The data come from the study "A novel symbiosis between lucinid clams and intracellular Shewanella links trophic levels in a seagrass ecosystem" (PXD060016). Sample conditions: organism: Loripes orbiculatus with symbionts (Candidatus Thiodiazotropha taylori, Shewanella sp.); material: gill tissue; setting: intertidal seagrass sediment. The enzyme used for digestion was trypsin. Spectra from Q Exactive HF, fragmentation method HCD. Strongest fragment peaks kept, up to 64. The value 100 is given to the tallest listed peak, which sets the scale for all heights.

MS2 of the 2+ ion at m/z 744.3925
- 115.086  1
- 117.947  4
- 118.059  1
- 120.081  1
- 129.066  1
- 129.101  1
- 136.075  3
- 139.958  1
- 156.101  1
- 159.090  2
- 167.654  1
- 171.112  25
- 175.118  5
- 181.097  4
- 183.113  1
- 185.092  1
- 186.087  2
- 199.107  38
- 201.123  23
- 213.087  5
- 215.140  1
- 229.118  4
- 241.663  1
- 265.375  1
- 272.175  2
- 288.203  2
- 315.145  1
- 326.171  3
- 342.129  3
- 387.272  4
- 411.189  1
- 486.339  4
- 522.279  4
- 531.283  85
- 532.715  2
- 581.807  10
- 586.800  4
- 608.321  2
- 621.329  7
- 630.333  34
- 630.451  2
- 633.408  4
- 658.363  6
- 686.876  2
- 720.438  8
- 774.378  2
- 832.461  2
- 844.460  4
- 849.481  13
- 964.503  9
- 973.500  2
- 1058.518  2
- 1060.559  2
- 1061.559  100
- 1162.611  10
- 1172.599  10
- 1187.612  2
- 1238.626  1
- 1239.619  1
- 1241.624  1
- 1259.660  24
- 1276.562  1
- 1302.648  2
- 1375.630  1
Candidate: DIPTPDESFVVIR
Assignment confidence: 0.99
Modifications: none; Precursor error: +2.5 ppm; Matched intensity: 86%; Bond coverage: 12 of 12; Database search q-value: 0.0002
Fragment matches:
- 115.086  1 unknown
- 117.947  4 unknown
- 118.059  1 unknown
- 120.081  1 immonium F
- 129.066  1 unknown
- 129.101  1 unknown
- 136.075  3 unknown
- 139.958  1 unknown
- 156.101  1 unknown
- 159.090  2 unknown
- 167.654  1 unknown
- 171.112  25 int. PT-CO
- 175.118  5 y1
- 181.097  4 int. PT-H2O
- 183.113  1 unknown
- 185.092  1 int. PD-CO
- 186.087  2 unknown
- 199.107  38 int. PT
- 201.123  23 a2
- 213.087  5 int. PD
- 215.140  1 unknown
- 229.118  4 b2
- 241.663  1 unknown
- 265.375  1 unknown
- 272.175  2 unknown
- 288.203  2 y2
- 315.145  1 unknown
- 326.171  3 b3
- 342.129  3 int. PDE
- 387.272  4 y3
- 411.189  1 int. PTPD
- 486.339  4 y4
- 522.279  4 y9-H2O++
- 531.283  85 y9++
- 532.715  2 unknown
- 581.807  10 y10++
- 586.800  4 unknown
- 608.321  2 unknown
- 621.329  7 y11-H2O++
- 630.333  34 y11++
- 630.451  2 unknown
- 633.408  4 y5
- 658.363  6 unknown
- 686.876  2 y12++
- 720.438  8 y6
- 774.378  2 unknown
- 832.461  2 y7-NH3
- 844.460  4 unknown
- 849.481  13 y7
- 964.503  9 y8
- 973.500  2 unknown
- 1058.518  2 unknown
- 1060.559  2 unknown
- 1061.559  100 y9
- 1162.611  10 y10
- 1172.599  10 unknown
- 1187.612  2 unknown
- 1238.626  1 unknown
- 1239.619  1 unknown
- 1241.624  1 unknown
- 1259.660  24 y11
- 1276.562  1 unknown
- 1302.648  2 unknown
- 1375.630  1 unknown